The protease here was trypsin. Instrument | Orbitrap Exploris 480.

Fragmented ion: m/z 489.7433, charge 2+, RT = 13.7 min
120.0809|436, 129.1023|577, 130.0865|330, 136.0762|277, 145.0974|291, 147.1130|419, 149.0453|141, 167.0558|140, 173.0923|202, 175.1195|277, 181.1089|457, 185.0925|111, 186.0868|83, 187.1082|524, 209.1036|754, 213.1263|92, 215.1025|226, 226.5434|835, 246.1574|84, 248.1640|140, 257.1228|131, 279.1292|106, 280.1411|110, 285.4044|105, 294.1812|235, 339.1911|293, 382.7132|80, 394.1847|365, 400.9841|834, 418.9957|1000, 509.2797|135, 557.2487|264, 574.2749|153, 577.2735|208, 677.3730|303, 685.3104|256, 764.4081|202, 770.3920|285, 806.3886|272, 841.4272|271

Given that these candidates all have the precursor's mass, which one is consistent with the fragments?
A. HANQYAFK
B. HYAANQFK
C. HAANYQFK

Option C.

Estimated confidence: confident
Peak identities: 209.1036 b2 | 129.1023 y1-18 | 181.1089 a2 | 120.0809 Imm-F | 147.1130 y1 | 394.1847 b4 | 130.0865 y1-17 | 770.3920 y6 | 136.0762 Imm-Y | 841.4272 y7 | 557.2487 b5 | 685.3104 b6 | 294.1812 y2 | 257.1228 int. AAN | 280.1411 b3 | 279.1292 b5^2